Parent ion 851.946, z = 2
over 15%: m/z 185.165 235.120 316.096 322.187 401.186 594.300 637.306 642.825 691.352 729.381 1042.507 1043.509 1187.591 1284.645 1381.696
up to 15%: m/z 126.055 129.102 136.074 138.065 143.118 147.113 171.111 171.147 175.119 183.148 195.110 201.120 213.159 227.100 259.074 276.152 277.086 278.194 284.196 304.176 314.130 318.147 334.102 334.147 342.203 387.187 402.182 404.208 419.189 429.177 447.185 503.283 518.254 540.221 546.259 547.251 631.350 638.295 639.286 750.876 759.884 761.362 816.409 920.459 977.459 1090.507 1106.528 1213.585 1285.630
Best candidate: LAHPPPLSEGEELASR
Conf.: fairly high
Alternatives: none
Formula: C74H119N21O25; Share of listed intensity explained: 48%; Cleavages seen: 6 of 15; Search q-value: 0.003; Protein: AO13 ankyrin (unc-44, Q17343); Protein's organism: Caenorhabditis elegans; Precursor neutral mass: 1701.877 Da; Residues the ladder does not order: L1-A2, P6-L7, S8-S15
Fragment matches: y1 (175.119) | internal HP (235.120) | b3-H2O (304.176) | b3 (322.187) | internal LSEG (387.187) | y11^2 (594.300) | y12^2 (642.825) | y13^2 (691.352) | y14-H2O^2 (750.876) | y14^2 (759.884) | y9 (977.459) | y11 (1187.591) | y12 (1284.645) | y13 (1381.696)
Probably mixed in: LVEM(+15.99)GIPESPEVQEK, 2+, precursor 850.93. Ions: y1 (147.113) | b2 (213.159) | b3 (342.203) | y4 (503.283) | b5 (546.259) | y6 (729.381) | y7 (816.409) | y9 (1042.507)

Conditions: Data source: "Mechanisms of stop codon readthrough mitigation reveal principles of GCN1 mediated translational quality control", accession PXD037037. Species listed for the study: Caenorhabditis elegans and Homo sapiens. Enzymatic digestion was performed using trypsin. Which instrument and fragmentation? Q Exactive HF and HCD.